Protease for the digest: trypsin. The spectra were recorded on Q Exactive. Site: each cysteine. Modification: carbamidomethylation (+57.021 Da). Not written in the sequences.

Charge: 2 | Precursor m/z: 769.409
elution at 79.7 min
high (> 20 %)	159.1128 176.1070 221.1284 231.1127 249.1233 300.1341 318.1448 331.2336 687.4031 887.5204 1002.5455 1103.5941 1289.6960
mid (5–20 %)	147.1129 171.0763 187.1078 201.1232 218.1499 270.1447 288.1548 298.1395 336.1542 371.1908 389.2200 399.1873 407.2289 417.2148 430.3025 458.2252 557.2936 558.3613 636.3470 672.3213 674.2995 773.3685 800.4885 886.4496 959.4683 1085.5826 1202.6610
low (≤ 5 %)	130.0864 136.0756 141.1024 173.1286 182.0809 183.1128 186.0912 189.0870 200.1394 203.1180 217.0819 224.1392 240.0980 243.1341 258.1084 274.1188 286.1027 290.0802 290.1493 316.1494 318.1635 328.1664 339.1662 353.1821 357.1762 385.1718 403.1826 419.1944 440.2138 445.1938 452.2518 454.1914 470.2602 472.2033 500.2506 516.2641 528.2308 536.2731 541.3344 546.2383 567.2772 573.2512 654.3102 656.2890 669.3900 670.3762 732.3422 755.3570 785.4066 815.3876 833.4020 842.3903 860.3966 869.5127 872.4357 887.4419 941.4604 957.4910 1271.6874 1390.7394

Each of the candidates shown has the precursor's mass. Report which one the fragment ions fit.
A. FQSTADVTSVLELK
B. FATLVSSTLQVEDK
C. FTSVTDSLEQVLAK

C, that is, FTSVTDSLEQVLAK. Ion types: b and y; matched: 2 for A, 2 for B and 16 for C.

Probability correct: 0.99
Marked peaks: 1103.59 y10; 318.14 b3-H2O; 221.13 a2; 1289.70 y12; 1002.55 y9; 887.52 y8; 231.11 b2-H2O; 249.12 b2; 687.40 y6; 331.23 y3; 159.11 internal SV-CO; 558.36 y5; 218.15 y2; 430.30 y4; 1202.66 y11; 800.49 y7; 417.21 b4-H2O; 147.11 y1; 270.14 internal TSV-H2O; 371.19 internal LEQ; 187.11 internal SV; 636.35 y12-H2O 2+; 458.23 internal SLEQ; 171.08 internal TS-H2O; 201.12 y2-NH3; 298.14 internal VTD-H2O; 1085.58 y10-H2O; 288.15 internal TSV; 336.15 b3; 339.17 internal EQV-H2O; 189.09 internal TS; 258.11 internal EQ; 470.26 internal LEQV; 670.38 y6-NH3; 130.09 y1-NH3; 1271.69 y12-H2O; 357.18 internal EQV; 541.33 y5-NH3; 1390.74 y13; 200.14 y2-H2O; 445.19 internal DSLE; 217.08 internal TD; 833.40 b8-H2O; 316.15 internal VTD; 869.51 y8-H2O; 243.13 internal LE; 240.10 internal EQ-H2O; 669.39 y6-H2O; 403.18 internal SVTD; 536.27 b5; 353.18 internal LEQ-H2O